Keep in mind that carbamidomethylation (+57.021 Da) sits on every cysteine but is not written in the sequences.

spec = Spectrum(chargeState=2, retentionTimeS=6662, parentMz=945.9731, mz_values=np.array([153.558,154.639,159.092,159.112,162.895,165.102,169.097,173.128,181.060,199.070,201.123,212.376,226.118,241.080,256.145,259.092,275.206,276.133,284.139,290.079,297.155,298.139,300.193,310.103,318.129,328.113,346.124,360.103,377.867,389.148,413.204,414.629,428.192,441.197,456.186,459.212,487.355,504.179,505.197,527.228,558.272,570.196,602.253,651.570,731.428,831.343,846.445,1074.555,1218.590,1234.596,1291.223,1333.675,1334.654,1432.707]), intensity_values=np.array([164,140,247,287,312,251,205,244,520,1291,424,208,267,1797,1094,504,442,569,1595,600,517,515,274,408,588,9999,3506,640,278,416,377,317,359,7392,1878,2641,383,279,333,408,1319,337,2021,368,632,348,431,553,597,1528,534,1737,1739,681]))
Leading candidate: (ac)-SESLVVCEVDEDLVKK, secure
Calculated monoisotopic mass: 1889.9292 Da | Intensity explained: 66% | Cleavages seen: 10 of 15 | Precursor neutral mass: 1889.932 Da
Ions assigned: 173.128 = internal SL-CO | 201.123 = internal SL | 241.080 = b2-H2O | 259.092 = b2 | 275.206 = y2 | 290.079 = internal CE | 300.193 = internal SLV | 318.129 = a3 | 328.113 = b3-H2O | 346.124 = b3 | 360.103 = internal DED | 389.148 = internal VCE | 441.197 = b4-H2O | 459.212 = b4 | 487.355 = y4 | 558.272 = b5 | 731.428 = y6 | 846.445 = y7 | 1074.555 = y9 | 1234.596 = y10 | 1333.675 = y11 | 1432.707 = y12

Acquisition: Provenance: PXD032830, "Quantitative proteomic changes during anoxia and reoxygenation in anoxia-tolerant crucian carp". Sample conditions: organism: Carassius carassius. Protein digestion was performed with trypsin. Which instrument? Q Exactive.